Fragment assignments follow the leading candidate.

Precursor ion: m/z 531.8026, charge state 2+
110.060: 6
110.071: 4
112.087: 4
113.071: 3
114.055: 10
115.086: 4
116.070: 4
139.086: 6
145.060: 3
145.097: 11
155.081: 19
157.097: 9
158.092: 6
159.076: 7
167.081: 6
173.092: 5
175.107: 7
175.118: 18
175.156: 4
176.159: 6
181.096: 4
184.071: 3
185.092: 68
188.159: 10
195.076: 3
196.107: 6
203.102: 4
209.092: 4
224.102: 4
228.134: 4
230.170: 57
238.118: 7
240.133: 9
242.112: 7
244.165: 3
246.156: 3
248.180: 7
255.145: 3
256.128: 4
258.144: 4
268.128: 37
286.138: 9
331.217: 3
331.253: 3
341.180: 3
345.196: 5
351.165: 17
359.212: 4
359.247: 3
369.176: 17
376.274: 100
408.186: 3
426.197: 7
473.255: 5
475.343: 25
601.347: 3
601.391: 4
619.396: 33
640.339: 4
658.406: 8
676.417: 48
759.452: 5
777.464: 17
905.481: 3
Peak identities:
| m/z | ion |
|---|---|
| 376.274 | y1+ |
| 185.092 | b2+ |
| 230.170 | intact tag |
| 676.417 | y5+ |
| 268.128 | b3-H2O+ |
| 619.396 | y4+ |
| 475.343 | y2+ |
| 155.081 | internal AT-H2O |
| 369.176 | b4-H2O+ |
| 777.464 | y6+ |
| 145.097 | internal AT-CO |
| 114.055 | b1+ |
| 286.138 | b3+ |
| 157.097 | a2+ |
| 658.406 | y5-H2O+ |
| 175.107 | internal TT-CO |
| 159.076 | internal TG |
| 426.197 | b5-H2O+ |
| 167.081 | b2-H2O+ |
| 759.452 | y6-H2O+ |
| 173.092 | internal AT |
| 203.102 | internal TT |
| 258.144 | a3+ |
| 601.391 | y4-H2O+ |
| 359.247 | y1-NH3+ |
| 145.060 | internal GS |
Likeliest peptide: [+42.0106]-AATTGSGVK[+229.1629] (prob. 0.99)
Mods: acetylation on the N-terminus and a TMT 6/10/11-plex tag on K9
Chemical formula: C42[13C]4H80N11[15N]O16
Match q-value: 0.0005
Residues the ladder does not order: S6-G7

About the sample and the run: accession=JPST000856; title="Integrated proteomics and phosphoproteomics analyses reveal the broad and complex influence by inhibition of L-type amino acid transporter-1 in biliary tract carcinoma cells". This sample is of Homo sapiens origin. Peptides were produced with trypsin as the protease. Mass spectrometer: Q Exactive.